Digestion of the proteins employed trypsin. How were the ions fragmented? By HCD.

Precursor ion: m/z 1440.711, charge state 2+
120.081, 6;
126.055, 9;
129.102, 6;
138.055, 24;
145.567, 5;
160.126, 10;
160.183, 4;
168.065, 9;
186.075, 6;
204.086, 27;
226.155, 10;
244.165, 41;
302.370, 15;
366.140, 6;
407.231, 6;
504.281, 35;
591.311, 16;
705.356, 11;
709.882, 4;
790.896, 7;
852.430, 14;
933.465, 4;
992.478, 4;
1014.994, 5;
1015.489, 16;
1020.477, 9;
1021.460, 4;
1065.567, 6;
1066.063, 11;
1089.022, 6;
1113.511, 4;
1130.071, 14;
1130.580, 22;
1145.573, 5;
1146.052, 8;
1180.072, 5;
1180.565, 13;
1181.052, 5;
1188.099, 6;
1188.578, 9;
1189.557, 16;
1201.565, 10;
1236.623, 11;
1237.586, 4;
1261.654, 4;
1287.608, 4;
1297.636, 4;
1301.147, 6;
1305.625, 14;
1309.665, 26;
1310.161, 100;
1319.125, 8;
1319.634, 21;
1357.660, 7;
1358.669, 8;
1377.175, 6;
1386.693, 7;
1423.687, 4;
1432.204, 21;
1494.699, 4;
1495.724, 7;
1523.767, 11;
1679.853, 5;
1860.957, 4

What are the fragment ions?
ion	m/z
y2	244.165
y3	407.231
y4	504.281
y5	591.311
y6	705.356
y7	852.430
y8	1015.489
y9	1201.565
y11	1357.660
y12	1494.699
y16	1860.957
y18²⁺	1065.567
y19²⁺	1130.071
y22²⁺	1309.665
b8	1020.477
b10	1188.578
b11	1287.608
b12	1386.693
b13	1523.767
b14²⁺	790.896
b15	1679.853
b16²⁺	933.465
b17²⁺	1014.994
b19²⁺	1145.573
b21²⁺	1237.586
b22²⁺	1319.125
y1-H2O	129.102
y2-H2O	226.155
y22-NH3²⁺	1301.147
b20-H2O²⁺	1180.072
b20-NH3²⁺	1180.565
b23-H2O²⁺	1358.669
a8	992.478
precursor-NH3²⁺	1432.204
F immonium	120.081
y18²⁺ 13C	1066.063
y19²⁺ 13C	1130.580
b20-NH3²⁺ 13C	1181.052
b22²⁺ 13C	1319.634
y12 13C	1495.724

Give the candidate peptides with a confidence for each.
FDFPDELRPAVVHGVWYFNSPYPK
Assignment confidence: almost certain

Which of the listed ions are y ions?
y2, y3, y4, y5, y6, y7, y8, y9, y11, y12, y16, y18, y19 and y22.

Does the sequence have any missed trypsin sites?
No missed sites.